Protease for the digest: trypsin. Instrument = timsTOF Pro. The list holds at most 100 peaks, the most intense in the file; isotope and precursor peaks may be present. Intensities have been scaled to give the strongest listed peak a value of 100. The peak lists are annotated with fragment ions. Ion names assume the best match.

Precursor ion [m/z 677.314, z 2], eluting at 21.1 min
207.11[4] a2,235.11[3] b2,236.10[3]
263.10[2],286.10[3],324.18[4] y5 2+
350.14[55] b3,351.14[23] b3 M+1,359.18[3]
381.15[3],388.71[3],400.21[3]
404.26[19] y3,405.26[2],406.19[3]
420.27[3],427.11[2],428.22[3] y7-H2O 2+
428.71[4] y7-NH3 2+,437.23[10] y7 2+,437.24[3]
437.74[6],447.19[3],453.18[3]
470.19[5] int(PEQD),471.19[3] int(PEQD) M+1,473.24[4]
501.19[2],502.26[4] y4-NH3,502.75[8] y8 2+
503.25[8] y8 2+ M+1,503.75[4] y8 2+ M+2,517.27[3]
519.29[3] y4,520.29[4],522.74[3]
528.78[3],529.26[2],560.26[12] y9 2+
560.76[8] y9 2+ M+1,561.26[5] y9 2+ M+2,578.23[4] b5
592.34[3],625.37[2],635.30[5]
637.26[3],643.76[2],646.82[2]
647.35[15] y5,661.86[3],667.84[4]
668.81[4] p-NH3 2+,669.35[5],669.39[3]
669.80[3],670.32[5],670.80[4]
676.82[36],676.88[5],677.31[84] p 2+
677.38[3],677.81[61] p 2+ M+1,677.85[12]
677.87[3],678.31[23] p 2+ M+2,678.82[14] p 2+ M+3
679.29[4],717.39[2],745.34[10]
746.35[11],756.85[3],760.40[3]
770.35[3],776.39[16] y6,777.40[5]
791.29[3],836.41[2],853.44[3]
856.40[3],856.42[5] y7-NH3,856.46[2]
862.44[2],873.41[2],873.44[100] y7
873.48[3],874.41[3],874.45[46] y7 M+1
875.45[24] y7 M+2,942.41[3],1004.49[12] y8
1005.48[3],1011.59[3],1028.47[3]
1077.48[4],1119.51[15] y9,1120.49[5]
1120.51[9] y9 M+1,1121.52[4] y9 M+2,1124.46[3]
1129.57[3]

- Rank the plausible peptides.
  SFN[Deamidated]MPEQDTRK (confidence 0.99)

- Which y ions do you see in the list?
  y3, y4, y5, y6, y7, y8 and y9.